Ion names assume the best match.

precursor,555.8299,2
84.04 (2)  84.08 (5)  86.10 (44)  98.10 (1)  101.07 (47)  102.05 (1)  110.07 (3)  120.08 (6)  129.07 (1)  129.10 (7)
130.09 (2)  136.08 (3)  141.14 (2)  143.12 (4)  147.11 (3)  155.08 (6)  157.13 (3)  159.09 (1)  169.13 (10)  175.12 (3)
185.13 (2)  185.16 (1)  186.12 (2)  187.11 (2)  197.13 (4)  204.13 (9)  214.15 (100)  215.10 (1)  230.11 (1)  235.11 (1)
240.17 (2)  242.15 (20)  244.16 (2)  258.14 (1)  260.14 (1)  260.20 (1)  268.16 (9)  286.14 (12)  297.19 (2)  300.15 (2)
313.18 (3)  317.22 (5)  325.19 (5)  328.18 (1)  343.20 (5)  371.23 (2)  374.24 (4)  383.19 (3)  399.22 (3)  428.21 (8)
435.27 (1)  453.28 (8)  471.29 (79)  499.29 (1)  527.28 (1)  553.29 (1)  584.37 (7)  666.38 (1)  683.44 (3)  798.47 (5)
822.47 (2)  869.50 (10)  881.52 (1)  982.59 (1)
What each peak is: 84.08 imm. K-NH3, 86.10 imm. L/I, 101.07 a1, 129.07 b1, 129.10 y1-H2O, 130.09 y1-NH3, 147.11 y1, 155.08 int PG, 157.13 int LA-CO, 185.13 int LA, 186.12 y2-H2O, 187.11 y2-NH3, 204.13 y2, 214.15 a2, 215.10 int DV, 242.15 b2, 268.16 int IPG, 286.14 int ADV, 300.15 int LAD, 313.18 b3, 317.22 y3, 325.19 int PGLG, 328.18 int DVI, 374.24 y4, 399.22 int LADV, 428.21 b4, 471.29 y5, 499.29 a5, 527.28 b5, 584.37 y6, 683.44 y7, 798.47 y8, 869.50 y9, 982.59 y10
Call: (cam)-ALADVIPGLGK (confidence 90%)
Elemental formula: C50H87N13O15 | Monoisotopic mass: 1109.6445 Da | Explained intensity: 84% | Cleavages seen: 10 of 10 | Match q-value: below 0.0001 | Source protein: NAD(P)-binding domain-containing protein (PTTT1_LOCUS31397, A0A8J9SAC1) | Taxon: Phaeodactylum tricornutum | Observed mass: 1109.645 Da | Residues whose order the peaks leave open: none

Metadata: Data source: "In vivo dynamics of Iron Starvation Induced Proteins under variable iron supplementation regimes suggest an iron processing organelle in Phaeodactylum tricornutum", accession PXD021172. The sample under study is from Phaeodactylum tricornutum. Experimental condition: material: cells. Digestion protease: trypsin. Acquisition was done on Q Exactive Plus.